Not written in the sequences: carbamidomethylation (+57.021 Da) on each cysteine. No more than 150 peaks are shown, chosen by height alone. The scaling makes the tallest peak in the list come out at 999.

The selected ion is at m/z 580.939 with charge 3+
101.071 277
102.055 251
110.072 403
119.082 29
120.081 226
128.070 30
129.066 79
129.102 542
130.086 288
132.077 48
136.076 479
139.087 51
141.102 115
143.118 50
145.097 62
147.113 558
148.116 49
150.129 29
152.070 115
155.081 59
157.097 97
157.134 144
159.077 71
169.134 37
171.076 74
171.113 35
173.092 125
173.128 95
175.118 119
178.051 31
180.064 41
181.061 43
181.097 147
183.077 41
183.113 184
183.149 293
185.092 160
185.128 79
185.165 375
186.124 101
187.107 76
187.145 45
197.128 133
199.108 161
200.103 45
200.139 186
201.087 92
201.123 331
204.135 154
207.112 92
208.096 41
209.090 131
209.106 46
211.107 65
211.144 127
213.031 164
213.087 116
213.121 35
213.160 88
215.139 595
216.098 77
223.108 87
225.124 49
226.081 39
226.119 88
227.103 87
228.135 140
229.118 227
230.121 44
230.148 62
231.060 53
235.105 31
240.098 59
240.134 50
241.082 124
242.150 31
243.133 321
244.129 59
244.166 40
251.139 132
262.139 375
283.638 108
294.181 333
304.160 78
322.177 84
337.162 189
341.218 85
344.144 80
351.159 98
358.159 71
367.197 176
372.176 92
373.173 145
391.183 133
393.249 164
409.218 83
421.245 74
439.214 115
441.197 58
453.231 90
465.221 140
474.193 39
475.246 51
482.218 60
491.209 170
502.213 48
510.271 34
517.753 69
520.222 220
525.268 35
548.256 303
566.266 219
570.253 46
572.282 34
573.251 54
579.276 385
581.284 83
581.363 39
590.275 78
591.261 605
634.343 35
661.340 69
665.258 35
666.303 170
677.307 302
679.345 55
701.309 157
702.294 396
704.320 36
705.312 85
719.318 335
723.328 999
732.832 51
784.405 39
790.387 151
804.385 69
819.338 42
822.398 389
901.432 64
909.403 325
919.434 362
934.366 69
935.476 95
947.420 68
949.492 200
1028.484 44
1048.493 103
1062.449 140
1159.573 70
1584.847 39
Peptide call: AHQQTLDDLQAEEDK
Certainty: 0.99
Calculated mass: 1739.7962 Da
Share of listed intensity explained: 34%
Bond coverage: 13 of 14
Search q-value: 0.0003
Neutral mass: 1739.795 Da
Termini: one end was not made by the enzyme
Ions assigned: 101.071 immonium Q, 102.055 immonium E, 110.072 immonium H, 129.102 y1-18, 130.086 y1-17, 147.113 y1, 148.116 y1 iso1, 209.106 b2, 244.129 y2-18, 262.139 y2, 283.638 b5(2+), 337.162 b3, 344.144 LDD internal, 351.159 y6-18(2+), 373.173 y3-18, 391.183 y3, 465.221 b4, 502.213 y4-18, 520.222 y4, 548.256 b5-18, 566.266 b5, 573.251 y5-18, 579.276 y10-18(2+), 591.261 y5, 661.340 b6-18, 679.345 b6, 701.309 y6-18, 702.294 y6-17, 719.318 y6, 909.403 b8, 947.420 y8, 1062.449 y9

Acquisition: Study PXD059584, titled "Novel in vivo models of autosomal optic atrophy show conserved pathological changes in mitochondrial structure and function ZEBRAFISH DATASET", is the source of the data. The sample was obtained from Danio rerio. The protease used was trypsin. Instrument of acquisition: Q Exactive. Note that fragments of known charge are reported as if singly charged.